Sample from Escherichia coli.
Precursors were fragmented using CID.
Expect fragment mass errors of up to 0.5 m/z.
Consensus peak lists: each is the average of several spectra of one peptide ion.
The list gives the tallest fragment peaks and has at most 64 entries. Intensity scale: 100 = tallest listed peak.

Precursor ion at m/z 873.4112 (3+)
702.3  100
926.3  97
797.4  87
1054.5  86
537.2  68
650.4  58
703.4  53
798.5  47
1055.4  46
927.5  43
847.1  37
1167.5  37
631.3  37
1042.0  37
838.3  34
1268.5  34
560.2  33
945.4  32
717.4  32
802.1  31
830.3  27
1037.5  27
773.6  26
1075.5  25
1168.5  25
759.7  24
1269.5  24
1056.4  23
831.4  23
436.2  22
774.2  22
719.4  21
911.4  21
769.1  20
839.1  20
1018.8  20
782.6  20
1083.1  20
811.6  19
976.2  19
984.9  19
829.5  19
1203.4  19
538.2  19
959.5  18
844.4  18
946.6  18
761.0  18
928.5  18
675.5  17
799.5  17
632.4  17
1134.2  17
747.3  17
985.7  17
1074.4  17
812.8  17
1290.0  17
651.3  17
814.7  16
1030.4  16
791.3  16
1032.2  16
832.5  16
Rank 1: Q[Gln->pyro-Glu]RYEAAKDEEFTLQEFLTTC[Carbamidomethyl]R
Est. probability: 0.99
Next best: none
Modifications: cyclisation to pyroglutamate on Q1 and carbamidomethylation on C20; Molecular formula: C114H172N30O39S; Cleavages seen: 15 of 20; Organism: Escherichia coli; Residues whose order the peaks leave open: Q1-E4, T19-R21
Peak labels:
y3	436.2
y4	537.2
y4 isotope	538.2
b4	560.2
b5	631.3
b5 isotope	632.4
y5	650.4
y5 isotope	651.3
b6	702.3
b6 isotope	703.4
b12-H2O++	717.4
y6	797.4
y6 isotope	798.5
b7	830.3
b14++	847.1
b15++	911.4
y7	926.3
b8	945.4
b8 isotope	946.6
b16++	984.9
y8	1054.5
y8 isotope	1055.4
b9	1074.4
b18-H2O++	1083.1
y9	1167.5
y9 isotope	1168.5
b10	1203.4
y10	1268.5
y10 isotope	1269.5